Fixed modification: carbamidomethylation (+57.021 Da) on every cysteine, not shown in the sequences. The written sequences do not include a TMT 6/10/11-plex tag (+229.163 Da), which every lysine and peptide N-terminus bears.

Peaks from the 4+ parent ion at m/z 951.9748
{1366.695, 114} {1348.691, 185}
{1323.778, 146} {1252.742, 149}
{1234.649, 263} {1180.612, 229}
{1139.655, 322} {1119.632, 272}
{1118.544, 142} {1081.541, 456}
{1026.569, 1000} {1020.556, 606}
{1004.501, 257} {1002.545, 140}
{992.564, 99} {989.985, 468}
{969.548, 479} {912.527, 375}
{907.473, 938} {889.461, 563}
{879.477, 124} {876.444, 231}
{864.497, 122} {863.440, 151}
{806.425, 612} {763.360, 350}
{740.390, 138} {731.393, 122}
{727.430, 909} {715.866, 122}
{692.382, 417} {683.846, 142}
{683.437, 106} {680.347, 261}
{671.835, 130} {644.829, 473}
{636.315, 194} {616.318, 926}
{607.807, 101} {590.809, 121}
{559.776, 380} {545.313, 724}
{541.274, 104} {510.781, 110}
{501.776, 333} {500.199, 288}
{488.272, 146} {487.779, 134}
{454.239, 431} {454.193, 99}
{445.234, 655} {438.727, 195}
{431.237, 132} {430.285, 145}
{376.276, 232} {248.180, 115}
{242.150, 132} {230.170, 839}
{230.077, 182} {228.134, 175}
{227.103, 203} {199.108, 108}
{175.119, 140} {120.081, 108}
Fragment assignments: {"y(1) +K": 376.276, "b(2) +SL": 430.285, "b(3) +D": 545.313, "b(4) +F": 692.382, "b(5) +N": 806.425, "b(6) +T": 907.473, "b(7) +L": 1020.556, "b(8) +V": 1119.632, "b(9) +D": 1234.649, "b(10) +N": 1348.691, "y(5)-CH4SO": 727.430, "y(8)-CH4SO": 1081.541, "y(9)-CH4SO": 1180.612, "y(10)-CH4SO": 1366.695, "b(6)-H2O": 889.461, "b(7)-H2O": 1002.545, "a(6)": 879.477, "a(7)": 992.564, "internal-PETGD": 500.199, "immonium F": 120.081, "intact tag": 230.170}
Potential peptides:
  SLDFNTLVDNISVDPETGDLWVGCHPNGM[Oxidation]K 0.90
Mods: oxidation on M29
Monoisotopic mass: 3803.8541 Da
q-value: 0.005

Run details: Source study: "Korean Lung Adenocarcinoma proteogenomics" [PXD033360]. Taxonomy: Homo sapiens. Sample conditions: material: lung tissue; clinical group: never-smoker lung adenocarcinoma without EGFR or ALK alteration; extract: tryptic peptides, high-pH reversed-phase fraction, global proteome; fraction: 20. Digestion: trypsin. How were the spectra acquired? On Q Exactive, using HCD.